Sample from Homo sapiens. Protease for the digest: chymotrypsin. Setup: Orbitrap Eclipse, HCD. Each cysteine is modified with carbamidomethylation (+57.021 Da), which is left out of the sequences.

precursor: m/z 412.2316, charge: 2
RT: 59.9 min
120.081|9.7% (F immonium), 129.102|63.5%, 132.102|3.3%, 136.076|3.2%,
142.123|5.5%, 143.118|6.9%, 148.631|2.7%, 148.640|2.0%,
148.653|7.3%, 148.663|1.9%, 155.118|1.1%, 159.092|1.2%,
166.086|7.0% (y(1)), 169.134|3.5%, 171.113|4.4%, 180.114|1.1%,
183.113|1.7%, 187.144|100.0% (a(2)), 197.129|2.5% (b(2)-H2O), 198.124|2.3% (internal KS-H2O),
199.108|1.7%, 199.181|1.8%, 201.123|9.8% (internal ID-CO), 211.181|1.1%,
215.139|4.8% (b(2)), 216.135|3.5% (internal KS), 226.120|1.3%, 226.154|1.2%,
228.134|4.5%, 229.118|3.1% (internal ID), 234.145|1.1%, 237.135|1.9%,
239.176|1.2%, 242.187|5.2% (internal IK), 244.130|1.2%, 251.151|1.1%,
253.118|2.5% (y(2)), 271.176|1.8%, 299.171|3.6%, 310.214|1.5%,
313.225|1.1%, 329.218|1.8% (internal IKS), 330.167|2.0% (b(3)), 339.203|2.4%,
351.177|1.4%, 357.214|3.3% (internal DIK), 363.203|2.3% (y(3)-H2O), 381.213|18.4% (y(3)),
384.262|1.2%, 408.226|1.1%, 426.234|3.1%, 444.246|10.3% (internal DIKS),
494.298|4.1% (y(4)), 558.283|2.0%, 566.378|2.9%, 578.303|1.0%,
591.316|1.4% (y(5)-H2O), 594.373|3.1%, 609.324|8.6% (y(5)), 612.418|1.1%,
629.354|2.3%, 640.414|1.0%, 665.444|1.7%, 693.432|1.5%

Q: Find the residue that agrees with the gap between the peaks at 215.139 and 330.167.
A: The gap amounts to 115.028; the matching residue is aspartate (D) at residue mass 115.027.

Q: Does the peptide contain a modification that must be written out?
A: None.

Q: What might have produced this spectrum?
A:
#1 TIDIKSF (confidence 0.99)

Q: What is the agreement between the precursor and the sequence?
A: A theoretical m/z of 412.2316 puts the error at -0.1 ppm.

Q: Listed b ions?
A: b2 and b3.

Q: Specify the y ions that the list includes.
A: y1, y2, y3, y4 and y5.

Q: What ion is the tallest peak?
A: The annotation at m/z 187.144 is a(2), which stands for the first 2 residues (TI), charge 1+, minus CO.